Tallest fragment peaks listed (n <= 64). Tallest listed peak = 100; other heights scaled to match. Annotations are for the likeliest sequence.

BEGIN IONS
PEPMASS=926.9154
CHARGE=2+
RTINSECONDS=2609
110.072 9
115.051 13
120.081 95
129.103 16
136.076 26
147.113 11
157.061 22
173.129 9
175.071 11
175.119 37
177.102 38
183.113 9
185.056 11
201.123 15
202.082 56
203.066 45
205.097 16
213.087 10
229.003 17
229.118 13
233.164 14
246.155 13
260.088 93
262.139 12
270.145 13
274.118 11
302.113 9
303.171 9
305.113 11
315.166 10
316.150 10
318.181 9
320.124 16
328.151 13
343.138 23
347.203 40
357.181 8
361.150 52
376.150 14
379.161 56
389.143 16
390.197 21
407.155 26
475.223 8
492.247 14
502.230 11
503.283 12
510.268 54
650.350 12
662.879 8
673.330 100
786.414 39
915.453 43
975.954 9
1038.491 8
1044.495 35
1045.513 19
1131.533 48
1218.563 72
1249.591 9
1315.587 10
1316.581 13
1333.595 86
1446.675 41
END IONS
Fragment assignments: 175.119 is y1, 246.155 is y2, 347.203 is y3, 510.268 is y4, 673.330 is y5, 786.414 is y6, 915.453 is y7, 1044.495 is y8, 1131.533 is y9, 1218.563 is y10, 1333.595 is y11, 1446.675 is y12, 203.066 is b2, 260.088 is b3, 407.155 is b4, 1315.587 is y11-18, 185.056 is b2-18, 389.143 is b4-18, 502.230 is b5-18, 175.071 is a2, 379.161 is a4, 177.102 is GF-28 internal, 201.123 is LD-28 internal, 205.097 is GF internal, 229.118 is LD internal, 316.150 is LDS internal, 318.181 is GFL internal, 320.124 is DGF internal, 120.081 is imm(F), 136.076 is imm(Y), 1316.581 is y11-18 isotope
Candidate peptides: {"SDGFLDSSEEIYYTAR": "99%"}
PTMs: none
Calculated monoisotopic mass: 1851.8163 Da
Precursor error: -0.0 ppm
Protein: Mitogen-activated protein kinase kinase kinase kinase 3 (MAP4K3, Q8IVH8)
Residues: 355-370
Observed mass: 1851.816 Da
Residues the ladder does not order: S1-D2

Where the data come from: Organism of origin: Homo sapiens. Acquired with HCD fragmentation.